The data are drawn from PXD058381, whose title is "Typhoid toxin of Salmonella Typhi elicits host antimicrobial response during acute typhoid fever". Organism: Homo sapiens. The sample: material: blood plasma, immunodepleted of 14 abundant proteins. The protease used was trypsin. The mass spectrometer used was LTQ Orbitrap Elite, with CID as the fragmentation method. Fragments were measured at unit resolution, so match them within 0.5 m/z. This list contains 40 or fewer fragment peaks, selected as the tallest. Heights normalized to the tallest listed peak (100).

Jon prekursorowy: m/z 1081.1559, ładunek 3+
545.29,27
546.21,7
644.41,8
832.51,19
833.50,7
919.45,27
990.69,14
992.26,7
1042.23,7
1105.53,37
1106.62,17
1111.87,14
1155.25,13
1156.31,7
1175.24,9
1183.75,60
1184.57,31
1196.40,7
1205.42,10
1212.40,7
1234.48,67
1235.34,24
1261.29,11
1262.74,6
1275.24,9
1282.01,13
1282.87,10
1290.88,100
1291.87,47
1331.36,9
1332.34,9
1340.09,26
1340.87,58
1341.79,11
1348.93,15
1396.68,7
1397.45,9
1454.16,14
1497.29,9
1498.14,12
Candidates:
  C[Carbamidomethyl]SSNLVLTGSSEREC[Carbamidomethyl]QGNGVWSGTEPIC[Carbamidomethyl]R selected as M+1 | toss-up
  C[Carbamidomethyl]SSNLVLTGSSEREC[Carbamidomethyl]QGN[Deamidated]GVWSGTEPIC[Carbamidomethyl]R | long shot
A deamidated peptide is hard to tell from a heavier isotope of the unmodified one.
Fragment ions, taking the likeliest candidate: {"1290.88": "y23++", "1234.48": "y22++", "1183.75": "y21++", "1105.53": "y9", "919.45": "y8", "545.29": "y4", "832.51": "y7", "1348.93": "b25++", "990.69": "b18++", "1111.87": "y19++", "1155.25": "y20++", "1205.42": "b22++", "1497.29": "y27++", "1397.45": "b26++", "1275.24": "b24-H2O++", "1331.36": "y24-H2O++", "644.41": "b6-NH3", "833.50": "y7 isotope", "1396.68": "y25++", "546.21": "y4 isotope"}